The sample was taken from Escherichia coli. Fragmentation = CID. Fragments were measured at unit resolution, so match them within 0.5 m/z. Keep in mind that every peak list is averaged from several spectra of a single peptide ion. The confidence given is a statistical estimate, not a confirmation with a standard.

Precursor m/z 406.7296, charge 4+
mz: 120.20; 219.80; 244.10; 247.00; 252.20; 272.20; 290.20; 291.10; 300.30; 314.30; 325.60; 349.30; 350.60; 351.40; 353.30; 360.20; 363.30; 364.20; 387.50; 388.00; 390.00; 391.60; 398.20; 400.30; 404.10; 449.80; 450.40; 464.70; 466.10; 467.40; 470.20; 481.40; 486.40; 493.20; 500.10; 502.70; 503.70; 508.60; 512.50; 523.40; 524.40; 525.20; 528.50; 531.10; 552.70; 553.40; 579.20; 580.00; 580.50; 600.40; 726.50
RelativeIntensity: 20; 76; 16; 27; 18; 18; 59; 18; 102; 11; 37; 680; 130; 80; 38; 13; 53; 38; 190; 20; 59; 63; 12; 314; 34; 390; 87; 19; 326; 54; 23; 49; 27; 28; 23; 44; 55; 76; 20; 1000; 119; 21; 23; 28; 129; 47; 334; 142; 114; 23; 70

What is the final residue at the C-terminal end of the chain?
That is arginine (R).

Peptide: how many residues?
Length: 14 residues.

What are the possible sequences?
HNTLLFVVGQDKPR (99%)

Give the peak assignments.
y6^2	350.60
y8^2	449.80
y8^3	300.30
y9^2	523.40
y9^3	349.30
b3	353.30
b4	466.10
b5	579.20
b6	726.50
y3 or y7^2	400.30
immonium F	120.20

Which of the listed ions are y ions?
y6, y8 and y9.

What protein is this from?
Lipopolysaccharide glucosyltransferase WaaG (waaG, P25740), residues 227 to 240.

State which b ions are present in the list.
b3, b4, b5 and b6.